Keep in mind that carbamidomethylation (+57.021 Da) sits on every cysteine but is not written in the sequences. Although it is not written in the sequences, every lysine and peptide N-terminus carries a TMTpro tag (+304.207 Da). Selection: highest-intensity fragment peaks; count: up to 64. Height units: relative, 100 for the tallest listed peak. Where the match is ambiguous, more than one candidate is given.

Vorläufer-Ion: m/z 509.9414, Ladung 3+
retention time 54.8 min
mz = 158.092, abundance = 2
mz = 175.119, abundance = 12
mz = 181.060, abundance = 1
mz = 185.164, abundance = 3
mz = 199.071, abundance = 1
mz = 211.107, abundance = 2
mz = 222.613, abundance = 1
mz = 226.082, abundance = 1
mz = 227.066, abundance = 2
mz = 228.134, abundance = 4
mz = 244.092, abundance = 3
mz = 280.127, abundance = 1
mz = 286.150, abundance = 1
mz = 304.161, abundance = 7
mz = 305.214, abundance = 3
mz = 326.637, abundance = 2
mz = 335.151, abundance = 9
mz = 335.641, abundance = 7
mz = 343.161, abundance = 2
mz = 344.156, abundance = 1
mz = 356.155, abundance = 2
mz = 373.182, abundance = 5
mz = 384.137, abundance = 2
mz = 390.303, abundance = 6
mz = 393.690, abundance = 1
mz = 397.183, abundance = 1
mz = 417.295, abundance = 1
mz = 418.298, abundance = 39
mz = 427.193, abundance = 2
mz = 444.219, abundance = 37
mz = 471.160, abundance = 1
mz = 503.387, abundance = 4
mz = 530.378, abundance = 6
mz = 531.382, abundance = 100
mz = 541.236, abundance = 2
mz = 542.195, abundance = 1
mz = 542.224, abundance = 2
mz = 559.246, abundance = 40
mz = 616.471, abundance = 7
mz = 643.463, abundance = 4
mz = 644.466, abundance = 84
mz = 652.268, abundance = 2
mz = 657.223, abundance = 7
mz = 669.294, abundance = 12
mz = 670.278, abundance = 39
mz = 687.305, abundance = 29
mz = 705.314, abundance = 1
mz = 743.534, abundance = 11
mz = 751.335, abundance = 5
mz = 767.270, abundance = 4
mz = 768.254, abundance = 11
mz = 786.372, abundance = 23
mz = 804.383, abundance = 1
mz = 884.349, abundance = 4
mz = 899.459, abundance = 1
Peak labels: 175.119: y1 +R, 304.161: y2 +E, 471.160: y3 +S[Phospho], 542.195: y4 +A, 657.223: y5 +D, 884.349: y7 +VQ, 418.298: b1 +L, 531.382: b2 +L, 644.466: b3 +I, 743.534: b4 +V, 158.092: y1-NH3, 286.150: y2-H2O, 373.182: y3-H3PO4, 444.219: y4-H3PO4, 222.613: y4-H3PO4++, 559.246: y5-H3PO4, 280.127: y5-H3PO4++, 687.305: y6-H3PO4, 767.270: y6-H2O, 768.254: y6-NH3, 344.156: y6-H3PO4++, 384.137: y6-H2O++, 786.372: y7-H3PO4, 393.690: y7-H3PO4++, 899.459: y8-H3PO4, 390.303: a1, 503.387: a2, 616.471: a3, 228.134: internal VQ, 244.092: internal QD, 343.161: internal VQD, 305.214: whole tag
Assignment: LLIVQDAS[Phospho]ER (confidence 99%)
Molecular formula: C57[13C]7H112N15[15N]2O23P
Theoretical neutral mass: 1526.8030 Da
Precursor mass error: -0.4 ppm
Explained intensity: 81%
Bonds covered: 9 of 9
Source protein: STARD3 N-terminal-like protein (STARD3NL, O95772)

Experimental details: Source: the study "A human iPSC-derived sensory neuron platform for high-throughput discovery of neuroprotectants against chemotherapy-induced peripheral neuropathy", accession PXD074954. Sample: Homo sapiens. The sample: run type: fraction series; extract: Fe-NTA phosphopeptide enrichment; fraction: 17. Protease used: trypsin. Mass spectrometer Orbitrap Ascend, fragmentation HCD.